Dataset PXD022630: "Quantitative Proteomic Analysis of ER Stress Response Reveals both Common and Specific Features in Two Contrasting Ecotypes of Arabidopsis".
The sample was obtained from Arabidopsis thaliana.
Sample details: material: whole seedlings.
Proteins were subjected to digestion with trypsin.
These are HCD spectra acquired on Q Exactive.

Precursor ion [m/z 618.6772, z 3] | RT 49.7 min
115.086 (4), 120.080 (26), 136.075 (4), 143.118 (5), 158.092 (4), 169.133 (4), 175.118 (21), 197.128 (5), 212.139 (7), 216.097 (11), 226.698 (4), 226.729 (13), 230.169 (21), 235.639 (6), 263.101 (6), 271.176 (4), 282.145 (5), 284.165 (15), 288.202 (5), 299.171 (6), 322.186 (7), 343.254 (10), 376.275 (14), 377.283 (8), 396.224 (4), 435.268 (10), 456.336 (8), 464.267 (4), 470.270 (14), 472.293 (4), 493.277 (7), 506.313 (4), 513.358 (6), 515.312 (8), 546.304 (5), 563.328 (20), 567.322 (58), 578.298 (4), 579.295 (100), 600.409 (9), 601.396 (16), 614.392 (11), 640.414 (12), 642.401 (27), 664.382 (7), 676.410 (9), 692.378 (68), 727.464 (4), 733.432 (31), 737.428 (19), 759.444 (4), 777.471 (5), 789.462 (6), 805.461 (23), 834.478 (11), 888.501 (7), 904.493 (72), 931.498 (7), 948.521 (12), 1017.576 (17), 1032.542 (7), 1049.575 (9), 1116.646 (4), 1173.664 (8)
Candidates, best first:
- (+229.16)-FSDLLTNTGIQFLR [0.99]
PTMs: a TMT 6/10/11-plex tag on the N-terminus
Chemical formula: C82[13C]4H137N20[15N]O24
Precursor error: -8.2 ppm
Intensity explained: 49%
Bond coverage: 12 of 13
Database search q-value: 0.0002
Observed mass: 1853.010 Da
Fragment assignments: 120.080 is F immonium, 158.092 is y1-NH3, 175.118 is y1, 216.097 is int(TN), 230.169 is whole tag, 271.176 is y2-NH3, 288.202 is y2, 299.171 is int(GIQ), 435.268 is y3, 464.267 is b2, 546.304 is y4-NH3, 563.328 is y4, 579.295 is b3, 664.382 is a4, 676.410 is y5, 692.378 is b4, 733.432 is y6, 777.471 is a5, 805.461 is b5, 834.478 is y7, 888.501 is b6-H2O, 931.498 is y8-NH3, 948.521 is y8, 1032.542 is y9-NH3, 1049.575 is y9